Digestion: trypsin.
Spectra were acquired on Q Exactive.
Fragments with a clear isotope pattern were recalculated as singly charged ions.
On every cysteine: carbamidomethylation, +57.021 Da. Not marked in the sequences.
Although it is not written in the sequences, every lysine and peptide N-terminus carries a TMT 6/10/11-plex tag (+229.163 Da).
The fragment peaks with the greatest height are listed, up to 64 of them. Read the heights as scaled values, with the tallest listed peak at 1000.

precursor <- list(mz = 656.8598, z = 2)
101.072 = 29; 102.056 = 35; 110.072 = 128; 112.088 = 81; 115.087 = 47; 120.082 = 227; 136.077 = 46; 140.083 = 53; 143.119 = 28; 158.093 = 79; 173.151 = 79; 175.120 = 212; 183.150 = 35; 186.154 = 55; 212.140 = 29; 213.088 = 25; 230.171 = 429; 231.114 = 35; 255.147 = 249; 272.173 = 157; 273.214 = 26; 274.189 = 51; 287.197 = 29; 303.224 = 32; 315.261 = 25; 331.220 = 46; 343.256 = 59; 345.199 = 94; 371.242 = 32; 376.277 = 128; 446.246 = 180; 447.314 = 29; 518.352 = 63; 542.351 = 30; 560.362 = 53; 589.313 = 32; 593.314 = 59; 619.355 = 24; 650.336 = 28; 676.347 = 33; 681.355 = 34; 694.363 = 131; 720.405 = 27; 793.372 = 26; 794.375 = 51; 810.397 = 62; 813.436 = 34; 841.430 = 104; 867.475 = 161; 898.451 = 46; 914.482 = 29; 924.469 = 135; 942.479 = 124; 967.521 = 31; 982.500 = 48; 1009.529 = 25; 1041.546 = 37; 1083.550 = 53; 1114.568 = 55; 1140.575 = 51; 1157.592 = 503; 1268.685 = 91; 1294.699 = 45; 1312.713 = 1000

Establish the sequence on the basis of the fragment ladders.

The precursor's neutral mass is 1311.705 Da, given m/z 656.8598 and charge 2+.

The y ladder begins at 19.018 (water plus a proton) and is read from the C-terminus:
y1 175.120: +156.102 = R
y2 272.173: +97.053 = P
y3 371.242: +99.069 = V
y5 619.355: +248.113 = a gap, perhaps F + T
y6 720.405: +101.050 = T
y7 867.475: +147.070 = F
y8 982.500: +115.025 = D
The whole peptide (MH+) lies 330.21 above the last y ion, matching T with the terminal +229.16

b ions read from the N-terminal end; the starting point is a proton (1.007):
b1 331.220: +330.213 = T with the terminal +229.16
b2 446.246: +115.026 = D
b3 593.314: +147.068 = F
b4 694.363: +101.049 = T
b5 841.430: +147.067 = F
b6 942.479: +101.049 = T
b7 1041.546: +99.067 = V
Last b ion to MH+ minus water: 253.16 = a gap, perhaps P + R

The matched sequence, TDFTFTVPR, has a theoretical mass of 1311.703 Da.

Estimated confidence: very strong, 99%
Fragment matches:
Imm-R-NH3 112.088
Imm-F 120.082
y1-NH3+ 158.093
y1+ 175.120
intact tag 230.171
y2-NH3+ 255.147
y2+ 272.173
a1+ 303.224
b1+ 331.220
y3+ 371.242
b2+ 446.246
b3+ 593.314
y5+ 619.355
b4-H2O+ 676.347
b4+ 694.363
y6+ 720.405
a5+ 813.436
b5+ 841.430
y7+ 867.475
a6+ 914.482
b6-H2O+ 924.469
b6+ 942.479
y8+ 982.500
b7+ 1041.546
precursor+ 1312.713